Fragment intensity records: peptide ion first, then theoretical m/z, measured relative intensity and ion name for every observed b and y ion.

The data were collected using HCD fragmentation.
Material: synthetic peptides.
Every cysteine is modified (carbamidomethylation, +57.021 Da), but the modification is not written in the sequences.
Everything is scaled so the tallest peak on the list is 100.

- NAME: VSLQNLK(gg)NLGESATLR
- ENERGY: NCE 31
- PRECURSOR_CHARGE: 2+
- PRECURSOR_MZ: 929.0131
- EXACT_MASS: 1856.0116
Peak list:
pk 175.1190 16 y(1)
pk 187.1077 8 b(2)
pk 288.2030 7 y(2)
pk 300.1918 5 b(3)
pk 389.2507 15 y(3)
pk 428.2504 10 b(4)
pk 460.2878 10 y(4)
pk 542.2933 10 b(5)
pk 547.3198 34 y(5)
pk 601.8280 4 y(10)(2+)
pk 655.3774 15 b(6)
pk 658.3701 8 y(11)(2+)
pk 676.3624 14 y(6)
pk 715.3915 9 y(12)(2+)
pk 733.3839 86 y(7)
pk 779.4208 9 y(13)(2+)
pk 835.9628 16 y(14)(2+)
pk 846.4680 41 y(8)
pk 879.4789 9 y(15)(2+)
pk 897.5153 11 b(7)
pk 960.5109 100 y(9)
pk 1011.5582 5 b(8)
pk 1124.6422 9 b(9)
pk 1202.6488 69 y(10)
pk 1315.7328 28 y(11)
pk 1429.7758 33 y(12)
pk 1557.8344 7 y(13)

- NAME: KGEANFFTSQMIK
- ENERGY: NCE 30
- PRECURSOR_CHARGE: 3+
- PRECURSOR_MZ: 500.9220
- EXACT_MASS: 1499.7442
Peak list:
pk 147.1128 27 y(1)
pk 260.1969 14 y(2)
pk 303.6676 3 y(5)(2+)
pk 315.1663 2 b(3)
pk 354.1915 7 y(6)(2+)
pk 386.2034 2 b(4)
pk 391.2374 15 y(3)
pk 427.7257 5 y(7)(2+)
pk 500.2463 50 b(5)
pk 519.2960 13 y(4)
pk 606.3279 63 y(5)
pk 647.3148 100 b(6)
pk 707.3756 91 y(6)
pk 794.3832 21 b(7)
pk 854.4440 27 y(7)
pk 1001.5125 2 y(8)

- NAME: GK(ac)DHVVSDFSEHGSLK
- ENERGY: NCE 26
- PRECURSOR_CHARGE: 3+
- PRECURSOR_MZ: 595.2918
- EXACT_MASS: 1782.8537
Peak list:
pk 147.1128 23 y(1)
pk 228.1343 10 b(2)
pk 271.1583 11 y(5)(2+)
pk 335.6796 6 y(6)(2+)
pk 339.6821 4 b(6)(2+)
pk 343.1612 9 b(3)
pk 379.1956 19 y(7)(2+)
pk 404.2504 16 y(4)
pk 440.7116 16 b(8)(2+)
pk 452.7298 100 y(8)(2+)
pk 480.2201 5 b(4)
pk 510.2433 9 y(9)(2+)
pk 514.2458 4 b(9)(2+)
pk 541.3093 35 y(5)
pk 553.7593 18 y(10)(2+)
pk 557.7618 5 b(10)(2+)
pk 579.2885 20 b(5)
pk 603.2935 16 y(11)(2+)
pk 652.8277 10 y(12)(2+)
pk 670.3519 19 y(6)
pk 678.3569 20 b(6)
pk 690.8126 14 b(12)(2+)
pk 719.3233 11 b(13)(2+)
pk 721.3572 19 y(13)(2+)
pk 757.3839 50 y(7)
pk 762.8393 30 b(14)(2+)
pk 765.3890 4 b(7)
pk 778.8706 29 y(14)(2+)
pk 819.3813 34 b(15)(2+)
pk 880.4159 70 b(8)
pk 904.4523 21 y(8)
pk 1027.4844 13 b(9)
pk 1106.5112 9 y(10)
pk 1114.5164 3 b(10)
pk 1205.5797 4 y(11)
pk 1243.5590 13 b(11)

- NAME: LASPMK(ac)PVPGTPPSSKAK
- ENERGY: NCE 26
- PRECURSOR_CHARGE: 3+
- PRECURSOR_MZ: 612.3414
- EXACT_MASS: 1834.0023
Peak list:
pk 147.1128 19 y(1)
pk 185.1284 33 b(2)
pk 272.1605 18 b(3)
pk 335.6833 4 b(6)(2+)
pk 357.7109 83 y(7)(2+)
pk 485.2718 63 y(10)(2+)
pk 617.3617 31 y(6)
pk 670.3593 36 b(6)
pk 714.4145 62 y(7)
pk 782.4318 76 y(15)(2+)
pk 815.4622 6 y(8)
pk 825.9478 66 y(16)(2+)
pk 861.4664 6 y(17)(2+)
pk 866.4804 34 b(8)
pk 872.4836 6 y(9)
pk 969.5364 100 y(10)
pk 1121.6023 5 b(11)
pk 1165.6576 19 y(12)